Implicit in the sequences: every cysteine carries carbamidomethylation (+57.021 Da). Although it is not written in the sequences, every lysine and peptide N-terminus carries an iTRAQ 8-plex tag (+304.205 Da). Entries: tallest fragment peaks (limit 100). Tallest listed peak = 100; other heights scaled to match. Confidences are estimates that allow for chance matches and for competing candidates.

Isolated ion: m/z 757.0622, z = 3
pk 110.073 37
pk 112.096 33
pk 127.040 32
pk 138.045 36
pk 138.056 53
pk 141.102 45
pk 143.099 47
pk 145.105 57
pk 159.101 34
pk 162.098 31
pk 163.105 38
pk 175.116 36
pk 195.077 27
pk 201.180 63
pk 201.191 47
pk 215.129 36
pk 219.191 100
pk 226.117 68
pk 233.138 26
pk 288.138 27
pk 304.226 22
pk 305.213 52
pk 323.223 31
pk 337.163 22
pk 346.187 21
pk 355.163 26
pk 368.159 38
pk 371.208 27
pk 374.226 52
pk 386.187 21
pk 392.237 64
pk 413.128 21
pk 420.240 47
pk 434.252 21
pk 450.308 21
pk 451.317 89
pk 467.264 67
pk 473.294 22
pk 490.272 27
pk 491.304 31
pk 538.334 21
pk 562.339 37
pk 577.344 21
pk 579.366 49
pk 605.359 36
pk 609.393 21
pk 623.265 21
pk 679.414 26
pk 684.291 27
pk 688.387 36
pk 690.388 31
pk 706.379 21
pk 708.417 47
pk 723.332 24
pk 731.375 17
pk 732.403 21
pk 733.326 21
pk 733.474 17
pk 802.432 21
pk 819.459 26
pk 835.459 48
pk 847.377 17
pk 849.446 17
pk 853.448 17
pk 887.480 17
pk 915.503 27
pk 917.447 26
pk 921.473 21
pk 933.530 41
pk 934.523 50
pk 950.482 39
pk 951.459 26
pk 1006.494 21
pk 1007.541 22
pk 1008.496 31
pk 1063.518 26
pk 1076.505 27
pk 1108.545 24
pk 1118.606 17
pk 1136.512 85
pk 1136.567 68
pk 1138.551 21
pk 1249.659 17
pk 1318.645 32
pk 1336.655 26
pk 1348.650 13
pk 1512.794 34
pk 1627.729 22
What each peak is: [(305.213, "cleaved tag"), (355.163, "int. PQE"), (392.237, "b1"), (451.317, "y1"), (467.264, "y5(2+)"), (473.294, "b2-H2O"), (491.304, "b2"), (562.339, "y2-NH3"), (579.366, "y2"), (605.359, "b3"), (688.387, "b4-H2O"), (708.417, "y3"), (819.459, "y4-NH3"), (835.459, "b5"), (915.503, "y5-H2O"), (933.530, "y5"), (950.482, "b6"), (1318.645, "b10-H2O"), (1336.655, "b10")]
Top candidate: SVNTEDGELSPQEQK
Est. probability: 0.99
PTMs: only the fixed ones
Molecular formula: C81[13C]14H157N25[15N]2O36
Matched intensity: 27%
Backbone bonds with an ion: 9 of 14
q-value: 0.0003
Residues whose order the peaks leave open: T4-E5, G7-S10, P11-Q12

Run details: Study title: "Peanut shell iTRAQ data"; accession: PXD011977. Organism: Arachis hypogaea. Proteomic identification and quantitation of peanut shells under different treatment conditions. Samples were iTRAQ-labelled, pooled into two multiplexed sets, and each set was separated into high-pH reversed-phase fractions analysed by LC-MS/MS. The protease used was trypsin. Mass spectrometer: TripleTOF 5600.